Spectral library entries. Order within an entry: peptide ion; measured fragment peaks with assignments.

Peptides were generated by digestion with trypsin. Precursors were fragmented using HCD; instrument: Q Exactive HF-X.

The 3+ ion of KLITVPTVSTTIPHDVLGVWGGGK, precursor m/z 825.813
[
picco 129.104: 73 = y1-H2O+
picco 133.088: 45
picco 136.077: 9
picco 147.114: 10 = y1+
picco 155.072: 8
picco 159.078: 9
picco 173.131: 13 = internal-TV-CO
picco 175.121: 33
picco 177.115: 19
picco 197.167: 18
picco 201.126: 11 = internal-TV
picco 235.122: 11 = internal-PH
picco 242.189: 12 = b2+
picco 261.161: 7 = y3+
picco 270.183: 8 = internal-VLG
picco 280.169: 8 = internal-TVP-H2O
picco 296.199: 8
picco 298.180: 9 = internal-TVP
picco 318.182: 16 = y4+
picco 337.264: 10 = b3-H2O+
picco 342.221: 8
picco 355.275: 27 = b3+
picco 359.244: 25
picco 385.213: 7 = internal-PTVS
picco 456.325: 10 = b4+
picco 467.259: 8
picco 504.261: 22 = y5+
picco 527.399: 14 = a5+
picco 537.382: 24 = b5-H2O+
picco 538.294: 12
picco 551.284: 11
picco 553.342: 10
picco 555.394: 60 = b5+
picco 562.339: 7
picco 569.299: 16
picco 601.330: 7
picco 607.277: 8
picco 611.330: 54 = y12++
picco 624.299: 23
picco 641.356: 7
picco 649.373: 9
picco 660.357: 18 = y7+
picco 664.387: 8
picco 682.390: 16
picco 688.414: 8
picco 700.402: 7
picco 718.398: 10 = y14++
picco 720.412: 22
picco 773.440: 11 = y8+
picco 802.481: 7
picco 833.510: 13
picco 872.515: 10 = y9+
picco 961.026: 73 = y19++
picco 987.537: 18 = y10+
picco 996.565: 16
picco 1010.560: 7 = y20++
picco 1061.085: 8 = y21++
picco 1061.590: 12 = y21++ M+1
picco 1117.634: 12 = y22++
picco 1123.698: 9 = b11-H2O+
picco 1124.606: 9 = y11+
picco 1154.633: 24
picco 1221.651: 100 = y12+
picco 1254.781: 13 = b12+
]
Match confidence: 99%

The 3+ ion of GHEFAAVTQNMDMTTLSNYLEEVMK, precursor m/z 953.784
[
picco 101.073: 10 = Imm-Q
picco 104.054: 18 = Imm-M
picco 120.083: 15 = Imm-F
picco 129.104: 14 = y1-H2O+
picco 130.088: 14 = y1-NH3+
picco 147.115: 29 = y1+
picco 171.151: 30
picco 187.147: 9 = internal-TL-CO
picco 195.091: 20 = b2+
picco 199.147: 42
picco 215.141: 14 = internal-TL
picco 230.117: 25 = internal-TQ
picco 243.113: 10 = internal-QN
picco 246.093: 9 = internal-NM
picco 278.157: 39 = y2+
picco 300.943: 38
picco 324.135: 23 = b3+
picco 343.207: 12
picco 344.160: 11 = internal-TQN
picco 361.122: 10 = internal-NMD
picco 377.227: 21 = y3+
picco 444.287: 10
picco 471.202: 9 = b4+
picco 506.271: 25 = y4+
picco 528.257: 13 = b10++
picco 542.242: 25 = b5+
picco 590.230: 21
picco 613.279: 47 = b6+
picco 635.313: 30 = y5+
picco 651.293: 15 = b12++
picco 707.386: 21
picco 708.377: 11
picco 712.350: 81 = b7+
picco 748.401: 20 = y6+
picco 749.395: 10
picco 768.475: 23
picco 795.389: 9 = b8-H2O+
picco 809.357: 11 = b15-NH3++
picco 813.396: 23 = b8+
picco 899.515: 22
picco 911.458: 18 = y7+
picco 936.482: 11
picco 941.461: 13 = b9+
picco 948.146: 9
picco 955.468: 9
picco 975.452: 10
picco 1012.597: 13
picco 1025.508: 42 = y8+
picco 1055.507: 13 = b10+
picco 1056.496: 8
picco 1077.513: 10
picco 1095.499: 9
picco 1112.544: 100 = y9+
picco 1139.030: 13
picco 1143.628: 13
picco 1186.543: 10 = b11+
picco 1224.588: 9
picco 1225.618: 33 = y10+
picco 1227.619: 9
picco 1290.691: 13
picco 1301.569: 17 = b12+
picco 1326.681: 29 = y11+
picco 1427.733: 24 = y12+
picco 1674.793: 9
]
Match confidence: 99%

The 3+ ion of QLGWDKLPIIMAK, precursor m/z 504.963
[
picco 120.082: 20
picco 129.068: 10
picco 129.104: 93 = y1-H2O+
picco 130.088: 17 = y1-NH3+
picco 136.077: 11
picco 147.114: 33 = y1+
picco 155.120: 13
picco 159.094: 25 = Imm-W
picco 173.131: 17
picco 175.121: 10
picco 183.151: 45 = internal-LP-CO
picco 196.146: 16
picco 197.131: 56
picco 199.183: 19 = internal-II-CO
picco 203.123: 14
picco 211.147: 30 = internal-LP
picco 214.158: 31 = a2+
picco 215.141: 38
picco 216.115: 9
picco 218.153: 33 = y2+
picco 224.142: 11 = b2-H2O+
picco 225.126: 17 = b2-NH3+
picco 226.122: 22
picco 227.178: 11 = internal-II
picco 234.148: 19
picco 242.152: 9 = b2+
picco 244.107: 13
picco 244.137: 16
picco 244.168: 11
picco 245.135: 13 = internal-IM
picco 298.178: 9
picco 300.920: 9
picco 324.232: 31 = internal-LPI
picco 336.713: 48 = y6++
picco 349.194: 45 = y3+
picco 359.139: 13 = internal-GWD
picco 381.219: 20
picco 398.235: 16
picco 403.228: 28
picco 403.724: 8
picco 412.233: 17 = b7-H2O++
picco 438.213: 29
picco 440.237: 23
picco 455.273: 13 = internal-PIIM
picco 462.280: 45 = y4+
picco 468.231: 16 = b4-NH3+
picco 526.309: 9 = b9++
picco 567.299: 34
picco 575.366: 20 = y5+
picco 582.275: 34 = b5-H2O+
picco 583.259: 16 = b5-NH3+
picco 600.321: 13
picco 672.420: 100 = y6+
picco 680.384: 9
picco 698.394: 12
picco 699.405: 12
picco 709.419: 13
picco 710.368: 15 = b6-H2O+
picco 711.361: 11 = b6-NH3+
picco 767.420: 29
picco 785.504: 13 = y7+
picco 806.431: 13
picco 824.438: 26 = b7-NH3+
picco 872.483: 15
]
Match confidence: 99%

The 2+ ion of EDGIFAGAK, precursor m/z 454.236
[
picco 120.083: 12 = Imm-F
picco 124.114: 7
picco 129.104: 27 = y1-H2O+
picco 130.034: 5
picco 130.088: 29 = y1-NH3+
picco 141.104: 9
picco 143.120: 5
picco 147.115: 44 = y1+
picco 148.045: 3
picco 169.136: 45
picco 175.108: 5
picco 197.131: 4
picco 203.105: 4
picco 217.138: 6
picco 221.131: 8
picco 227.069: 4 = b2-H2O+
picco 233.135: 100
picco 242.189: 6
picco 260.200: 34
picco 261.131: 13
picco 268.169: 4
picco 270.112: 5
picco 275.175: 6 = y3+
picco 288.122: 9
picco 298.145: 4
picco 300.929: 4
picco 316.155: 3
picco 332.165: 5
picco 346.214: 9 = y4+
picco 351.171: 9
picco 359.269: 6
picco 369.181: 17
picco 371.201: 4
picco 380.208: 12
picco 383.197: 5
picco 385.232: 20
picco 387.193: 14
picco 390.223: 4
picco 393.181: 4
picco 411.190: 4
picco 421.758: 60
picco 445.245: 3
picco 460.318: 19
picco 482.267: 6
picco 484.250: 5
picco 492.252: 5
picco 493.284: 23 = y5+
picco 500.277: 6
picco 510.261: 8
picco 565.303: 4
picco 575.348: 15
picco 580.319: 5
picco 583.316: 15
picco 591.363: 5
picco 628.368: 3
picco 646.385: 78
picco 656.367: 4
picco 662.354: 11
picco 663.382: 7
picco 666.334: 4
picco 696.404: 5
picco 704.444: 5
picco 759.479: 12
picco 769.455: 33
]
Match confidence: 99%